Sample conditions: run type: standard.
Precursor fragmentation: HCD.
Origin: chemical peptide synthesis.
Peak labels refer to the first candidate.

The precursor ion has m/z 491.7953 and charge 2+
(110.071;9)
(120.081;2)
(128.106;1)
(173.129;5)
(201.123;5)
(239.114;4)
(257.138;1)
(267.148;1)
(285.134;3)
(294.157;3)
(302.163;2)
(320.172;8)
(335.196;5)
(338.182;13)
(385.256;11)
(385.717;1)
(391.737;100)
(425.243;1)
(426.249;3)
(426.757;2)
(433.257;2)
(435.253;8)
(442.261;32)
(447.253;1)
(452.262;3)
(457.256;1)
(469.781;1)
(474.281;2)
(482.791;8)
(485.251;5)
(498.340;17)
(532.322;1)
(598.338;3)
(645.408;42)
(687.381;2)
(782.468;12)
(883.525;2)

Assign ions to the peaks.
imm(H) 110.071, imm(F) 120.081, a2 173.129, b2 201.123, int(TH) 239.114, int(HF-CO) 257.138, int(HF) 285.134, b3-H2O 320.172, b3 338.182, y3 385.256, y6 2+ 391.737, b7 2+ 426.249, y7-H2O 2+ 433.257, y7 2+ 442.261, a4 457.256, prec-H2O 2+ 482.791, b4 485.251, y4 498.340, b5 598.338, y5 645.408, y6 782.468

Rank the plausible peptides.
  VTHFLPRL - almost certain

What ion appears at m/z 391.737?
m/z 391.737 is assigned as y6 2+, that is, the last 6 residues (HFLPRL), charge 2+.